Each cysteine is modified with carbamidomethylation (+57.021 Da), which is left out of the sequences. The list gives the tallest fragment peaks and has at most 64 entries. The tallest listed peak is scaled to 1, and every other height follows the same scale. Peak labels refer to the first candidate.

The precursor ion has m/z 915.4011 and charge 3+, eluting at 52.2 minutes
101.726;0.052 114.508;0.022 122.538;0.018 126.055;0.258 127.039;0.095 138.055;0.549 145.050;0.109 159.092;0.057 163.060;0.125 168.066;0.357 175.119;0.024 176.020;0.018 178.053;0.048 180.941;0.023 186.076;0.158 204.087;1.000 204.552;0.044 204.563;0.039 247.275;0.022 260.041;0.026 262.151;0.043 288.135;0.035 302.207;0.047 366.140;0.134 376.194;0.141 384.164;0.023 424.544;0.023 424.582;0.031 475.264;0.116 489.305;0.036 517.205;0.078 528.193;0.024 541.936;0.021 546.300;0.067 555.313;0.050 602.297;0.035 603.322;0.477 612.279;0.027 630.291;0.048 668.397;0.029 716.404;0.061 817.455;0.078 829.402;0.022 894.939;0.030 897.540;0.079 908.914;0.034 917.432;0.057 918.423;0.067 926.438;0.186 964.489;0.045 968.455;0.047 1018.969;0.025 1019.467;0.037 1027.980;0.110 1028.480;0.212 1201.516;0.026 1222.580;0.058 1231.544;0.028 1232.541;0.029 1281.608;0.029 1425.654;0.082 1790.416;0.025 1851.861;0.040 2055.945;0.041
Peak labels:
m/z 175.12: y1
m/z 262.15: y2
m/z 376.19: y3
m/z 475.26: y4
m/z 546.30: y5
m/z 603.32: y6
m/z 716.40: y7
m/z 817.46: y8
m/z 964.49: y9
m/z 1222.58: y12
m/z 288.14: b2
m/z 517.21: b4
m/z 630.29: b5
m/z 384.16: b3-H2O
m/z 1231.54: b11-H2O
m/z 602.30: a5
m/z 138.06: HexNAc fragment oxonium
m/z 168.07: HexNAc-2H2O oxonium
m/z 186.08: HexNAc-H2O oxonium
m/z 204.09: HexNAc oxonium
m/z 366.14: HexHexNAc oxonium
m/z 528.19: Hex2HexNAc oxonium
m/z 926.44: Y0++
m/z 1027.98: Y1++
m/z 1851.86: Y0
m/z 159.09: W immonium
m/z 1028.48: Y1++ isotope
m/z 1232.54: b11-H2O isotope
Ranking:
  WTNDLGSN[+892.3172]M[+15.9949]TIGAVNSR: 90%
Formula: C110H178N26O53S
Share of listed intensity explained: 71%
Neutral mass: 2743.181 Da

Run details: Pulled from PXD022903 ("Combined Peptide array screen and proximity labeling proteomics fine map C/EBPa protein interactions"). The specimen is from Homo sapiens. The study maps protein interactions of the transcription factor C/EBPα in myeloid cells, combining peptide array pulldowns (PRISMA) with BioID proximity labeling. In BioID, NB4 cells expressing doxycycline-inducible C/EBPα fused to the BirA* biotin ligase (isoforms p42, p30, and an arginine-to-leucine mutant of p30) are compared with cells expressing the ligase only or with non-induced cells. Cleavage enzyme: trypsin. The fragments were produced by HCD.